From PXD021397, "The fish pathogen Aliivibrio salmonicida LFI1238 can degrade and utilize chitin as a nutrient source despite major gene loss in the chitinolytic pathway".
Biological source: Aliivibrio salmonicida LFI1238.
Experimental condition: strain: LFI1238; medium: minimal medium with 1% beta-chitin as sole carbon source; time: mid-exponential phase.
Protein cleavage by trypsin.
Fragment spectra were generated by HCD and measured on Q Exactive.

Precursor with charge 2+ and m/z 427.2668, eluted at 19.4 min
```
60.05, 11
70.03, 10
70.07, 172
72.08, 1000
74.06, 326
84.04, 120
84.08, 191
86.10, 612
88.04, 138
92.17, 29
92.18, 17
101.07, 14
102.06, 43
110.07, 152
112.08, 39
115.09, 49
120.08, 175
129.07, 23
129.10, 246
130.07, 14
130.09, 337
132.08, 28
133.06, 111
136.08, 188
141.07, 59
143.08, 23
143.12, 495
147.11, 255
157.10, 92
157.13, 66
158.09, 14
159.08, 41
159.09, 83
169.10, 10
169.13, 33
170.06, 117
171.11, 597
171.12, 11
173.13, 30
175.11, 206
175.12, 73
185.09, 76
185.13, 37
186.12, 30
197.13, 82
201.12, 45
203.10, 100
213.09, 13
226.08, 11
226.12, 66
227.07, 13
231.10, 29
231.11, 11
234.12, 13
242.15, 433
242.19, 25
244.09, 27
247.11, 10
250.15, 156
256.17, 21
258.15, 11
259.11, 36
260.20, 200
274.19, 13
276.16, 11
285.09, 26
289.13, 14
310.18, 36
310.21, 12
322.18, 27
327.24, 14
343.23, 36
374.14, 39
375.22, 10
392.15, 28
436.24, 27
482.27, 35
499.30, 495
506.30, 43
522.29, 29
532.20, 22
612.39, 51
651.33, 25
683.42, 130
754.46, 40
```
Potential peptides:
1) VAALPQVR (99%)
Chemical formula: C38H68N12O10; Mass error: +1.1 ppm; Intensity explained: 53%; Backbone bonds with an ion: 6 of 7; Organism: Aliivibrio salmonicida; Precursor neutral mass: 852.519 Da
Assignments: 175.12 is y1, 274.19 is y2, 499.30 is y4, 250.15 is y4++, 612.39 is y5, 683.42 is y6, 754.46 is y7, 171.11 is b2, 242.15 is b3, 158.09 is y1-NH3, 482.27 is y4-NH3, 143.12 is a2, 115.09 is AA-CO internal, 143.08 is AA internal, 157.13 is AL-CO internal, 185.13 is AL internal, 226.12 is PQ internal, 256.17 is AAL internal, 70.07 is P immonium, 72.08 is V immonium, 84.04 is Q-NH3 immonium, 86.10 is L/I immonium, 101.07 is Q immonium